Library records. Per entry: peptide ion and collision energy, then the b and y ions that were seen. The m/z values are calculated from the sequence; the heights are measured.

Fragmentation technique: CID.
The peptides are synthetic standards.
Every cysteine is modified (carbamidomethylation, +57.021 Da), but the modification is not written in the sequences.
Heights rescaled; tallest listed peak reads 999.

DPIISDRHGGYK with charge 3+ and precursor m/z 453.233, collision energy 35
(213.087,123) [b2]
(326.171,210) [b3]
(359.193,193) [y6 2+]
(416.707,123) [y7 2+]
(424.219,35) [y4]
(439.255,88) [b4]
(460.223,368) [y8 2+]
(516.765,999) [y9 2+]
(526.287,18) [b5]
(561.278,18) [y5]
(573.307,754) [y10 2+]
(606.294,70) [b11 2+]
(621.833,70) [y11 2+]
(641.314,35) [b6]

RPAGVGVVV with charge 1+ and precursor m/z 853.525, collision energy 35
(254.161,150) [b2]
(325.198,80) [b3]
(373.245,20) [y4]
(382.220,80) [b4]
(481.288,170) [b5]
(529.334,30) [y6]
(538.310,140) [b6]
(600.372,90) [y7]
(637.378,180) [b7]
(697.424,170) [y8]
(736.446,999) [b8]

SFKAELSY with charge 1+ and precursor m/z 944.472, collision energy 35
(363.203,20) [b3]
(434.240,120) [b4]
(511.240,70) [y4]
(563.282,290) [b5]
(582.277,10) [y5]
(676.366,999) [b6]
(710.372,230) [y6]
(763.398,799) [b7]
(857.440,40) [y7]

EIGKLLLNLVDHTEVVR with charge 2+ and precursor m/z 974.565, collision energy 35
(373.256,91) [y3]
(428.250,73) [b4]
(502.298,91) [y4]
(541.334,91) [b5]
(547.353,36) [b10 2+]
(591.317,54) [y10 2+]
(603.346,200) [y5]
(604.866,36) [b11 2+]
(647.859,18) [y11 2+]
(654.419,145) [b6]
(704.401,18) [y12 2+]
(740.405,999) [y6]
(760.943,109) [y13 2+]
(767.503,200) [b7]
(788.441,91) [b14 2+]
(824.991,91) [y14 2+]
(853.502,436) [y15 2+]
(855.432,672) [y7]
(881.545,145) [b8]
(887.509,36) [b16 2+]
(910.044,309) [y16 2+]
(954.500,545) [y8]
(994.630,54) [b9]
(1067.584,400) [y9]
(1093.698,164) [b10]
(1181.627,854) [y10]
(1208.725,490) [b11]
(1294.711,690) [y11]
(1345.784,91) [b12]
(1407.795,490) [y12]
(1446.832,54) [b13]
(1520.880,327) [y13]
(1575.874,54) [b14]
(1674.943,54) [b15]
(1705.996,54) [y15]
(1774.011,127) [b16]

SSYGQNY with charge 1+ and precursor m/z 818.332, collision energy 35
(296.124,110) [y2]
(338.135,40) [b3]
(395.156,50) [b4]
(424.183,110) [y3]
(481.204,230) [y4]
(523.215,480) [b5]
(637.258,769) [b6]
(644.267,999) [y5]
(731.299,60) [y6]

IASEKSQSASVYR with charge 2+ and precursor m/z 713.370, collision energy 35
(272.160,50) [b3]
(338.182,60) [y2]
(401.203,80) [b4]
(416.214,20) [b8 2+]
(437.251,50) [y3]
(451.733,10) [b9 2+]
(513.272,200) [y9 2+]
(524.283,150) [y4]
(529.298,70) [b5]
(577.794,50) [y10 2+]
(595.320,130) [y5]
(616.330,110) [b6]
(621.310,480) [y11 2+]
(656.828,190) [y12 2+]
(682.352,300) [y6]
(744.389,50) [b7]
(810.410,250) [y7]
(831.421,20) [b8]
(897.442,999) [y8]
(902.458,40) [b9]
(989.490,20) [b10]
(1025.537,250) [y9]
(1088.558,50) [b11]
(1154.580,20) [y10]
(1241.612,60) [y11]
(1251.622,30) [b12]

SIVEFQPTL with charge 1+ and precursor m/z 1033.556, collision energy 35
(300.192,20) [b3]
(330.202,60) [y3]
(429.234,190) [b4]
(458.261,160) [y4]
(576.303,330) [b5]
(605.329,100) [y5]
(704.361,999) [b6]
(734.372,70) [y6]
(801.414,70) [b7]
(833.440,150) [y7]
(902.462,150) [b8]

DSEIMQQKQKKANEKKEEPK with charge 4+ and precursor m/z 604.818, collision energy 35
(203.066,20) [b2]
(244.166,140) [y2]
(315.676,20) [y5 2+]
(332.109,50) [b3]
(379.724,90) [y6 2+]
(445.193,30) [b4]
(480.726,20) [b8 2+]
(501.267,10) [y8 2+]
(502.251,30) [y4]
(528.974,40) [y13 3+]
(536.785,30) [y9 2+]
(544.756,10) [b9 2+]
(553.610,10) [b14 3+]
(571.660,130) [y14 3+]
(576.233,330) [b5]
(596.309,300) [b15 3+]
(608.803,40) [b10 2+]
(614.346,20) [y15 3+]
(630.346,60) [y5]
(639.007,50) [b16 3+]
(658.026,689) [y16 3+]
(664.880,40) [y11 2+]
(672.851,20) [b11 2+]
(682.021,40) [b17 3+]
(695.721,599) [y17 3+]
(704.292,20) [b6]
(725.035,999) [b18 3+]
(728.910,40) [y12 2+]
(738.735,460) [y18 3+]
(757.386,130) [b19 3+]
(758.441,20) [y6]
(765.391,40) [b13 2+]
(767.746,30) [y19 3+]
(792.957,20) [y13 2+]
(829.912,170) [b14 2+]
(856.986,30) [y14 2+]
(893.959,40) [b15 2+]
(921.016,40) [y15 2+]
(986.536,50) [y16 2+]

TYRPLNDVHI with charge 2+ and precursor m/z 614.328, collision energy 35
(269.161,210) [y2]
(316.182,50) [b5 2+]
(368.229,300) [y3]
(421.219,80) [b3]
(430.717,20) [b7 2+]
(480.251,30) [b8 2+]
(482.272,30) [y8 2+]
(483.256,210) [y4]
(518.272,20) [b4]
(548.780,999) [b9 2+]
(597.299,120) [y5]
(631.356,10) [b5]
(745.399,20) [b6]
(807.436,70) [y7]
(860.426,769) [b7]
(959.495,639) [b8]
(963.537,10) [y8]
(1096.553,10) [b9]

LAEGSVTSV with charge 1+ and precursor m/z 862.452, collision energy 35
(306.166,65) [y3]
(314.171,49) [b3]
(371.193,197) [b4]
(405.234,82) [y4]
(458.225,197) [b5]
(492.266,98) [y5]
(549.288,180) [y6]
(557.293,999) [b6]
(658.341,770) [b7]
(678.330,852) [y7]
(745.373,786) [b8]
(749.368,65) [y8]

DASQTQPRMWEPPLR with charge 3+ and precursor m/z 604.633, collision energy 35
(175.119,10) [y1]
(187.071,40) [b2]
(241.658,30) [y4 2+]
(274.103,30) [b3]
(288.203,20) [y2]
(385.256,30) [y3]
(399.219,20) [y6 2+]
(402.162,40) [b4]
(442.715,20) [b8 2+]
(464.739,10) [y7 2+]
(482.309,200) [y4]
(503.210,60) [b5]
(508.235,80) [b9 2+]
(542.790,470) [y8 2+]
(591.316,999) [y9 2+]
(611.351,20) [y5]
(631.268,170) [b6]
(655.345,260) [y10 2+]
(665.796,140) [b11 2+]
(705.869,599) [y11 2+]
(714.322,20) [b12 2+]
(728.321,20) [b7]
(762.849,60) [b13 2+]
(769.898,150) [y12 2+]
(797.430,60) [y6]
(813.414,519) [y13 2+]
(819.391,40) [b14 2+]
(848.933,20) [y14 2+]